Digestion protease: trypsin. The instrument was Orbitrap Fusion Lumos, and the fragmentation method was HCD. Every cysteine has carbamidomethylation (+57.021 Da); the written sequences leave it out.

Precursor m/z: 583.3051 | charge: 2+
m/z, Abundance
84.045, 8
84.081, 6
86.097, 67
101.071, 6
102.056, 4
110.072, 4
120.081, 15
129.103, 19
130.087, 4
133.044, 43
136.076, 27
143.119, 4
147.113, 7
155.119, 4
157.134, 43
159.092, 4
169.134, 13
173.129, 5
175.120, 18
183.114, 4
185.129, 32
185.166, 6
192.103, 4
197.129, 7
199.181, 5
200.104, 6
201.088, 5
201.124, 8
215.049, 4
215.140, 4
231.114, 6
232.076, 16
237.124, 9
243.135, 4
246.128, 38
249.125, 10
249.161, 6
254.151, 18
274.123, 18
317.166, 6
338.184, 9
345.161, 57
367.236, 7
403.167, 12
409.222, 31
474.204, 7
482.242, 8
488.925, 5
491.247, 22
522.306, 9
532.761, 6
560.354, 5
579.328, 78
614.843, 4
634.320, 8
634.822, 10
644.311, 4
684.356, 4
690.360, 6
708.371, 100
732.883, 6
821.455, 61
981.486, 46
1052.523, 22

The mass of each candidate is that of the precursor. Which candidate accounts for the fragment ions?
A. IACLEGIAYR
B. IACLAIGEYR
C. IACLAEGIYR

A, that is, IACLEGIAYR.

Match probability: 99%
Annotated peaks: 84.045 is imm(E-H2O) | 86.097 is imm(L/I) | 102.056 is imm(E) | 133.044 is imm(C(cam)) | 136.076 is imm(Y) | 157.134 is a2 | 175.120 is y1 | 185.129 is b2 | 215.140 is int. LE-CO | 232.076 is int. AC | 243.135 is int. LE | 246.128 is int. CL-CO | 274.123 is int. CL | 317.166 is a3 | 338.184 is y2 | 345.161 is b3 | 403.167 is int. CLE | 409.222 is y3 | 474.204 is int. ACLE | 482.242 is y8-H2O^2+ | 491.247 is y8^2+ | 522.306 is y4 | 579.328 is y5 | 644.311 is b6 | 690.360 is y6-H2O | 708.371 is y6 | 821.455 is y7 | 981.486 is y8 | 1052.523 is y9